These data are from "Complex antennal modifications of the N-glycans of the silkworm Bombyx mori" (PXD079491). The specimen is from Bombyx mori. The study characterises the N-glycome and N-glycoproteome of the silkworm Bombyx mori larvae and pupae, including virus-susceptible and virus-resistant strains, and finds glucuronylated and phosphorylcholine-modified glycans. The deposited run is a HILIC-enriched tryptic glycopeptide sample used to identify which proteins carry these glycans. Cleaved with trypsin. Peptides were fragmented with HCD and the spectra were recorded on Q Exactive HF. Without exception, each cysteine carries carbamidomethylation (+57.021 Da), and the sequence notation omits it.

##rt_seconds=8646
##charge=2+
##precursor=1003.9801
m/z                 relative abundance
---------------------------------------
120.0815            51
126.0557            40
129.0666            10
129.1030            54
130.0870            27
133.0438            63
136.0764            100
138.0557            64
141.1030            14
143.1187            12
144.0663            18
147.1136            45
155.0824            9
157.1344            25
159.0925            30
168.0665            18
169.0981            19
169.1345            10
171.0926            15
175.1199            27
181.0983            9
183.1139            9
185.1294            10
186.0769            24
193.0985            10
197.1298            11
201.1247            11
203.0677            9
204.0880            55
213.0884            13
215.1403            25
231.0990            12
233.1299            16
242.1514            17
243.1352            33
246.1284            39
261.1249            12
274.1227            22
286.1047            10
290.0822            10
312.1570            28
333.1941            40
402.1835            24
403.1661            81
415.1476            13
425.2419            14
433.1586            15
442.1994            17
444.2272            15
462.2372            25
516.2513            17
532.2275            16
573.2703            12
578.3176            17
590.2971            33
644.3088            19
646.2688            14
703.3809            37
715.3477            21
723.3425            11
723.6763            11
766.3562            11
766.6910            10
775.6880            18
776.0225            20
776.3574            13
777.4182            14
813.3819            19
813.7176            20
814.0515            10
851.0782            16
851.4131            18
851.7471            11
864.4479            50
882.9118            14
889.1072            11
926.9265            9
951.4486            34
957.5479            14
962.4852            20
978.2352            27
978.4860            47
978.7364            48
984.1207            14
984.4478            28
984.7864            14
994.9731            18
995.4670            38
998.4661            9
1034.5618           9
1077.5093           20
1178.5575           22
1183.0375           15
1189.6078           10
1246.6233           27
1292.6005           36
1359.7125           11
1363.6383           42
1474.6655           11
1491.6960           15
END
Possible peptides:
1) LECLQANTDCVLQEWK | 0.99
Intensity explained: 37% | Cleavages seen: 13 of 15 | Protein match: Phosphoribosylformylglycinamidine synthase (A0A8R1WNH8) | Residues: 1026-1041 | Protein's organism: Bombyx mori
Peak identities: y1-H2O 129.1030, y1-NH3 130.0870, immonium C(cam) 133.0438, y1 147.1136, immonium W 159.0925, a2 215.1403, b2 243.1352, y2 333.1941, internal CLQ 402.1835, b3 403.1661, y3-H2O 444.2272, y3 462.2372, b4 516.2513, y4-NH3 573.2703, y4 590.2971, b5 644.3088, y5 703.3809, b6 715.3477, y14(2+) 882.9118, y7 962.4852, precursor-H2O(2+) 994.9731, precursor-NH3(2+) 995.4670, y8 1077.5093, y9 1178.5575, y10 1292.6005, y11 1363.6383, y12-NH3 1474.6655, y12 1491.6960